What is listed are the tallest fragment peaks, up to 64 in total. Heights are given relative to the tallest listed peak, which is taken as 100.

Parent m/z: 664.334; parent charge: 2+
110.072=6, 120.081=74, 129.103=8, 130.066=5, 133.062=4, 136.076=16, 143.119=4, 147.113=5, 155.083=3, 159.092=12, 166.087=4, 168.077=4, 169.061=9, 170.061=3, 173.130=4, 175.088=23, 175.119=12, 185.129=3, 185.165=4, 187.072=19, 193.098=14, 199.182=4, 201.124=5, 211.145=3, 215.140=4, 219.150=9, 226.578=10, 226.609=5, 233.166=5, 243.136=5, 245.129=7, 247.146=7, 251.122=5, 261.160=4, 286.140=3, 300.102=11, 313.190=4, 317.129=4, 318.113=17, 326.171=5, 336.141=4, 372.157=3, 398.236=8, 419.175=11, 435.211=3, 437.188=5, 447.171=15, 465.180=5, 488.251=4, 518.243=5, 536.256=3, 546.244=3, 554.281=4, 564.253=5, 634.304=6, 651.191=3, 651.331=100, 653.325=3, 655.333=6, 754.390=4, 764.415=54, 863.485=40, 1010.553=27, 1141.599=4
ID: Q[+0.9840]GMFVIPFMTR (0.99)
Chemical formula: C61H94N14O15S2; Calculated monoisotopic mass: 1326.6465 Da; Intensity explained: 68%; Bonds covered: 7 of 10; Protein match: Photosystem II CP47 reaction center protein (psbB, P56777); Protein positions: 58-68; Taxon: Arabidopsis thaliana; Neutral mass: 1326.653 Da; Order not shown by the fragments: Q1-G2, F8-T10
Marked peaks:
mz,ion
651.33,y(5)
120.08,Imm-F
764.42,y(6)
863.49,y(7)
1010.55,y(8)
187.07,b(2)
318.11,b(3)
447.17,b(4)-H2O
175.12,y(1)
300.10,b(3)-H2O
169.06,b(2)-H2O
219.15,internal FV-CO
247.15,internal FV
245.13,internal PF
655.33,prec-H2O 2+
634.30,y(5)-NH3
465.18,b(4)
437.19,a(4)
326.17,y(5) 2+
564.25,b(5)
336.14,internal GMF
1141.60,y(9)
554.28,y(4)
435.21,internal GMFV
546.24,b(5)-H2O
211.15,internal IP
536.26,a(5)

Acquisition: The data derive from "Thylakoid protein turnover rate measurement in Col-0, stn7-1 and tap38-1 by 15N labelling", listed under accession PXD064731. Sample origin: Arabidopsis thaliana. Sample details: strain: Col-0; genotype: wild type; treatment: 15N metabolic labelling. For digestion, trypsin was used. Instrument used: Orbitrap Exploris 240. Fragmentation used: HCD.